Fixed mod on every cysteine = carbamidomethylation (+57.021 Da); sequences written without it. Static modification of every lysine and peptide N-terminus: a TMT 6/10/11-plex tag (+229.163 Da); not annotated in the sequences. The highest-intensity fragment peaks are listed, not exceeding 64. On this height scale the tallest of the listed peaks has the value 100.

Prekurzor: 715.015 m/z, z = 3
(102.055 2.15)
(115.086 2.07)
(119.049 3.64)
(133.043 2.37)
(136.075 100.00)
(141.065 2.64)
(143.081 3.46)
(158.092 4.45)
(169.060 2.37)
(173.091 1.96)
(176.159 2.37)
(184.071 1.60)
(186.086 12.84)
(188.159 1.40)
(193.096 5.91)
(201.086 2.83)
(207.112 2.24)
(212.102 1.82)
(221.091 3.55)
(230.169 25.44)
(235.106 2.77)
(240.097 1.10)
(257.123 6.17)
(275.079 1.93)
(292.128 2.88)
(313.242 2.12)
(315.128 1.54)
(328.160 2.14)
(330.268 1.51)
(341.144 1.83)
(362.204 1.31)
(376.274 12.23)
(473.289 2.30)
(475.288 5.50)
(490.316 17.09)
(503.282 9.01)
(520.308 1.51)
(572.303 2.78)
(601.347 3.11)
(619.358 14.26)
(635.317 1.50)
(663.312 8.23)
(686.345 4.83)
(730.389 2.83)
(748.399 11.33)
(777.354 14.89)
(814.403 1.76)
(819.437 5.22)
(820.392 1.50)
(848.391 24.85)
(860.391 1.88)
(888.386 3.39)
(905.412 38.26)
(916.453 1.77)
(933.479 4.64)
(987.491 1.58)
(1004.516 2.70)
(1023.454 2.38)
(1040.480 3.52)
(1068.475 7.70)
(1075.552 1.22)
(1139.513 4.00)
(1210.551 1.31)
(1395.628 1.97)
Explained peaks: 376.27 y(1), 490.32 y(2), 619.36 y(3), 748.40 y(4), 819.44 y(5), 933.48 y(6), 1004.52 y(7), 1075.55 y(8), 503.28 b(2), 663.31 b(3), 777.35 b(4), 848.39 b(5), 905.41 b(6), 1068.48 b(7), 1139.51 b(8), 1210.55 b(9), 1395.63 b(11), 473.29 y(2)-NH3, 601.35 y(3)-H2O, 730.39 y(4)-H2O, 916.45 y(6)-NH3, 987.49 y(7)-NH3, 888.39 b(6)-NH3, 362.20 a(1), 475.29 a(2), 635.32 a(3), 820.39 a(5), 1040.48 a(7), 115.09 internal-AA-CO, 143.08 internal-AA, 158.09 internal-NA-CO, 173.09 internal-AE-CO, 186.09 internal-NA, 193.10 internal-GY-CO, 201.09 internal-AE, 207.11 internal-YA-CO, 221.09 internal-GY, 235.11 internal-YA, 257.12 internal-AAN, 275.08 internal-CN, 292.13 internal-AGY, 315.13 internal-NAE, 328.16 internal-AANA, 102.06 E immonium, 133.04 C(cam) immonium, 136.08 Y immonium, 230.17 intact tag
Possible identities:
- CICNAGYAANAEENK, 0.99
Molecular formula: C83[13C]8H145N23[15N]2O30S2
Share of listed intensity explained: 91%
Backbone bonds with an ion: 13 of 14
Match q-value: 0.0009
Measured neutral mass: 2142.023 Da
Order not fixed by the main ion series: C1-I2

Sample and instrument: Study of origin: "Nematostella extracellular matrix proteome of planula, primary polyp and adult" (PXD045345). Taxon: Nematostella vectensis. Sample conditions: material: decellularized mesoglea (extracellular matrix). Protease used: trypsin. Which instrument? Q Exactive.